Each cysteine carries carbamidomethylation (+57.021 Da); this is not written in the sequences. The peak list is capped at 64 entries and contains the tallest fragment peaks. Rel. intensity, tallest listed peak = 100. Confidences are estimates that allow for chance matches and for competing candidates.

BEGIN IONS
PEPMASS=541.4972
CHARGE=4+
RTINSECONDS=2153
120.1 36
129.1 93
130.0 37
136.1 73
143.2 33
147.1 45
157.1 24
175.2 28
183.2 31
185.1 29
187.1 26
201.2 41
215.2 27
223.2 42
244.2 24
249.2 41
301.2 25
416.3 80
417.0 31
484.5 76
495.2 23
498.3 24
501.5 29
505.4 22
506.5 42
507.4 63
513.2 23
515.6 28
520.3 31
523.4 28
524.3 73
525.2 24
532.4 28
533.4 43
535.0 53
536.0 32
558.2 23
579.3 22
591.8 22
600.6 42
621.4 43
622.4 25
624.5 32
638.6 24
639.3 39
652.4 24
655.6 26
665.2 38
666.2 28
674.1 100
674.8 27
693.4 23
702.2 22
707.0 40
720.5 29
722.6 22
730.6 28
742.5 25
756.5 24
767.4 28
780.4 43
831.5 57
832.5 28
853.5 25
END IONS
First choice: YHSSTSGDEMTSLKDYVSR
Confidence: 99%
Mods: none; Formula: C90H139N25O35S; Calculated monoisotopic mass: 2161.9586 Da; Precursor mass error: +0.5 ppm; Explained intensity: 27%; Bonds covered: 10 of 18; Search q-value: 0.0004; Neutral mass: 2161.960 Da; Order not shown by the fragments: Y1-H2, S3-G7, S12-L13, Y16-S18
Peaks accounted for: 175.2 -> y1, 524.3 -> y4, 639.3 -> y5, 767.4 -> y6, 484.5 -> y8++, 535.0 -> y9++, 600.6 -> y10++, 665.2 -> y11++, 722.6 -> y12++, 301.2 -> b2, 157.1 -> y1-H2O, 244.2 -> y2-H2O, 558.2 -> b5-H2O, 702.2 -> b7-H2O, 136.1 -> immonium Y, 525.2 -> y4 M+1

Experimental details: Organism: Exaiptasia diaphana. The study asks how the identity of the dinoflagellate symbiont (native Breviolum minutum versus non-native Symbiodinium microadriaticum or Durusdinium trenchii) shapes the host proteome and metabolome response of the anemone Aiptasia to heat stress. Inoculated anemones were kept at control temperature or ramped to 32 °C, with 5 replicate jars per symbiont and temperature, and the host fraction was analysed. The proteins underwent trypsin digestion. Spectra from Orbitrap Fusion Lumos, fragmentation method HCD. Fragment masses are of low resolution, good to about 0.5 m/z.